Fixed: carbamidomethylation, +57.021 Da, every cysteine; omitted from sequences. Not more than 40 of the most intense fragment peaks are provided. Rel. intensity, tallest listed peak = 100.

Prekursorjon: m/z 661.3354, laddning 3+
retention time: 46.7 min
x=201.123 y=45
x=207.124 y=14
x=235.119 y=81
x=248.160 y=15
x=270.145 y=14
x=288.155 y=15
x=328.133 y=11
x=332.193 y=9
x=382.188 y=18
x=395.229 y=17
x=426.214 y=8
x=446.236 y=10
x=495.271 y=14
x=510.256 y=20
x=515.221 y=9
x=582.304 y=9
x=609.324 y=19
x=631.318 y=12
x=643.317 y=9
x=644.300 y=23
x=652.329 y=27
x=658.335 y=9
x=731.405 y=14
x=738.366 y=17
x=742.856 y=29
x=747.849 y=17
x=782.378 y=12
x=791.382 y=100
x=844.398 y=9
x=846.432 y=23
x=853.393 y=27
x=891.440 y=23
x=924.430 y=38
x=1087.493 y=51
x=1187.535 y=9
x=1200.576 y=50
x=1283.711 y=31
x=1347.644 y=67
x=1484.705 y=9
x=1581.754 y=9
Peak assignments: 248.160 = y(2), 395.229 = y(3), 510.256 = y(4), 609.324 = y(5), 738.366 = y(6), 853.393 = y(7), 924.430 = y(8), 1087.493 = y(9), 1200.576 = y(10), 1347.644 = y(11), 1484.705 = y(12), 742.856 = y(12) 2+, 1581.754 = y(13), 791.382 = y(13) 2+, 891.440 = y(15) 2+, 201.123 = b(2), 288.155 = b(3), 782.378 = y(13)-H2O 2+, 270.145 = b(3)-H2O, 207.124 = int. PH-CO, 235.119 = int. PH, 382.188 = int. PHF, 495.271 = int. IPHF, 658.335 = int. PHFLY
Best match: SLSIPHFLYADEVDFTK, probability 99%
Formula: C93H136N20O28; Theoretical neutral mass: 1980.9833 Da; Error: +0.5 ppm; Explained intensity: 76%; Cleavages seen: 14 of 16; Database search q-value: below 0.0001; Source protein: Dihydrolipoamide acetyltransferase component of pyruvate dehydrogenase complex (CTHT_0009610, G0S0D3); Organism: Chaetomium thermophilum; Observed mass: 1980.984 Da; Residues the ladder does not order: S1-L2, T16-K17

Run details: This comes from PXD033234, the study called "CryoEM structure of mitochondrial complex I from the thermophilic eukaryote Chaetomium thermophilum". The sample comes from Thermochaetoides thermophila. The sample: material: purified mitochondrial complex I. The digesting enzyme was trypsin. These are HCD spectra acquired on Orbitrap Fusion Lumos.